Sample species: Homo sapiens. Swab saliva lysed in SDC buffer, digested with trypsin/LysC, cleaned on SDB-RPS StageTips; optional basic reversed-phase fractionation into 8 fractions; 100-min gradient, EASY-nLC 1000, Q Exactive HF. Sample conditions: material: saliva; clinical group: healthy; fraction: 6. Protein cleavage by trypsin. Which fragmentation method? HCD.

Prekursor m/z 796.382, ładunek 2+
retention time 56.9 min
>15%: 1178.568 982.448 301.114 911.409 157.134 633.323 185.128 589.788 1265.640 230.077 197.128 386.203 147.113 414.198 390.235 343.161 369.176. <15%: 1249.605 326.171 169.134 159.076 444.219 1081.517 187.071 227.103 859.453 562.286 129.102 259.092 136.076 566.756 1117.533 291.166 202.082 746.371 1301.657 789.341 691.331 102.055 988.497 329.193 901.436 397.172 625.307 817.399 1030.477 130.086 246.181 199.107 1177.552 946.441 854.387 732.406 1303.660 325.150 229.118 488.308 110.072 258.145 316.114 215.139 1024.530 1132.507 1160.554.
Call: LN[Deamidated]NAPVAGYEGDVGSK
Conf.: 99%
Modifications: deamidation on N2 | Molecular formula: C68H106N18O26 | Order taken from the database: L1-N2, G11-D12, G14-S15
Fragment annotation: 1178.568 -> y12+; 982.448 -> y10+; 301.114 -> int N[Deamidated]NA; 911.409 -> y9+; 589.788 -> y12++; 230.077 -> int N[Deamidated]N; 197.128 -> int PV; 386.203 -> a4+; 147.113 -> y1+; 414.198 -> b4+; 390.235 -> y4+; 343.161 -> b3+; 1249.605 -> y13+; 169.134 -> int PV-CO; 159.076 -> int EG-CO; 1081.517 -> y11+; 187.071 -> int EG; 562.286 -> y6+; 129.102 -> y1-H2O+; 136.076 -> immonium Y; 291.166 -> y3+; 202.082 -> int N[Deamidated]N-CO; 691.331 -> y7+; 102.055 -> immonium E; 901.436 -> b9+; 397.172 -> b4-NH3+; 625.307 -> y13++; 1030.477 -> b10+; 130.086 -> y1-NH3+; 854.387 -> y8+; 325.150 -> b3-H2O+; 229.118 -> b2+; 1160.554 -> y12-H2O+